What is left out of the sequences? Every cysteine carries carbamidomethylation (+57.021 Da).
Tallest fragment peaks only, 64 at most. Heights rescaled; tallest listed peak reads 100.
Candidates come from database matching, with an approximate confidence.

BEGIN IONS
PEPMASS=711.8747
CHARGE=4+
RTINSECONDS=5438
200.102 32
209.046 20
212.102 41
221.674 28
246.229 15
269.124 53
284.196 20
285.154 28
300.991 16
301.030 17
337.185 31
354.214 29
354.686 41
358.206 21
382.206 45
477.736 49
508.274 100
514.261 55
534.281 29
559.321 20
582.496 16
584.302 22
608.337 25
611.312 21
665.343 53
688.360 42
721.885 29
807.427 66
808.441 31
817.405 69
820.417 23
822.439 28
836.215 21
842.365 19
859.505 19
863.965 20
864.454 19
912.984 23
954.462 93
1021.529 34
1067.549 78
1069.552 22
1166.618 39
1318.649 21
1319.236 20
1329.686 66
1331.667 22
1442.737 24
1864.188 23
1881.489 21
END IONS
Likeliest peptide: AQGKEPPVVDPNGLIYVLHEEEAAIR
Probability correct: 0.99
Also possible: n/a
PTMs: none
Elemental formula: C127H202N34O40
Precursor mass error: -4.2 ppm
Matched intensity: 66%
Taxon: Nitrospira moscoviensis
Residues whose order the peaks leave open: A1-Q2, G3-E5, V9-D10, N12-L14, E22-R26
Annotation: y5 (559.321), y6 (688.360), y7 (817.405), y8 (954.462), y8 2+ (477.736), y9 (1067.549), y9 2+ (534.281), y10 (1166.618), y11 (1329.686), y11 2+ (665.343), y12 2+ (721.885), y15 2+ (863.965), b2 (200.102), b5 (514.261), b6 (611.312), b7 2+ (354.686), b8 (807.427), b10 (1021.529), PN internal (212.102), PNG internal (269.124), GLI internal (284.196), NGL internal (285.154), PNGL internal (382.206), PPVVD internal (508.274)

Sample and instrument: Species of origin: Nitrospira moscoviensis. Experimental condition: run type: fraction series; strain: M-1; genome: NZ_CP011801.1; material: cells; medium: NOB mineral salts medium with nitrite; setting: membrane bioreactor, steady state; extract: soluble protein fraction, high pH reversed-phase fractionated; fraction: high pH fraction 8. Proteolytic enzyme: trypsin. MS instrument: Q Exactive.